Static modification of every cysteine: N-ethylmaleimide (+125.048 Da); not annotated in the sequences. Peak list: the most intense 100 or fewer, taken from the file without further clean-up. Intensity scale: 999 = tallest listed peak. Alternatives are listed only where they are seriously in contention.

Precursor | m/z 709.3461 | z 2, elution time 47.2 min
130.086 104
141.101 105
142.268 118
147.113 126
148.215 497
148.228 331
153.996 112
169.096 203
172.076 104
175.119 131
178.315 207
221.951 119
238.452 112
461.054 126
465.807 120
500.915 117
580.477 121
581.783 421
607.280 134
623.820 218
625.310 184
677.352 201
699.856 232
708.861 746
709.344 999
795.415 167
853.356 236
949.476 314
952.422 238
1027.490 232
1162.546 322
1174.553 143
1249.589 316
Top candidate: APSPLVDDSM(ox)LEK
Posterior probability: 0.90
Lower-ranked matches: none in contention
Mods: oxidation on M10
Elemental formula: C60H100N14O23S
Calculated mass: 1416.6806 Da
Backbone bonds with an ion: 5 of 12
Neutral mass: 1416.678 Da
Order not fixed by the main ion series: A1-P2, P4-L5, D7-E12
Peaks accounted for: 147.113 = y1 | 853.356 = y7 | 952.422 = y8 | 581.783 = y10^2 | 1249.589 = y11 | 169.096 = b2 | 130.086 = y1-NH3 | 141.101 = a2 | 709.344 = precursor^2

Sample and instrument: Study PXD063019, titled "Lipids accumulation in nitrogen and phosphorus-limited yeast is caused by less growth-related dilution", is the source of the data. Species in the dataset: Yarrowia lipolytica and Rhodotorula toruloides. Recorded for this sample: strain: IFO0880; material: cells; method: label-free data-dependent acquisition, Orbitrap Fusion Lumos. Proteins were proteolysed with trypsin. Fragmentation: HCD.